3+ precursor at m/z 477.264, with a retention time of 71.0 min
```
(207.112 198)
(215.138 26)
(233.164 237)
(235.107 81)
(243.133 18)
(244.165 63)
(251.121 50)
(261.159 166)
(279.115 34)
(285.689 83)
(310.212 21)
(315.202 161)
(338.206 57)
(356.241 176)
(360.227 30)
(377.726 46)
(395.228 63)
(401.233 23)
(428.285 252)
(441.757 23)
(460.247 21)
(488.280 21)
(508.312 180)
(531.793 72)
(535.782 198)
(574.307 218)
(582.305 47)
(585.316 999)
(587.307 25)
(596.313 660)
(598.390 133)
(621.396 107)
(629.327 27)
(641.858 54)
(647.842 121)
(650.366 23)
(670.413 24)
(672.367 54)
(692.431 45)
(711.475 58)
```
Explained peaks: 233.164 = a2 | 261.159 = b2 | 360.227 = b3 | 401.233 = b7 2+ | 535.782 = y9 2+ | 585.316 = y10 2+ | 629.327 = y5 | 641.858 = y11 2+
Candidate sequences:
* FLVDGLRPN[+0.9840]IQ[+0.9840]R: 45%
Neutral mass: 1428.770 Da

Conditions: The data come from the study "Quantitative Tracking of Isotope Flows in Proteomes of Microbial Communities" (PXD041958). The study develops a proteomic stable isotope probing method that identifies and quantifies 15N incorporation into thousands of proteins from microbial community samples. It was validated with acid mine drainage biofilm standards of known 15N enrichment and then used to follow 15N flow from established into regrowing biofilms over time. These runs are repeat injections of one dynamic SIP sample at the first time point. Digestion of the proteins employed trypsin. Which instrument and fragmentation? LTQ Orbitrap Velos and CID.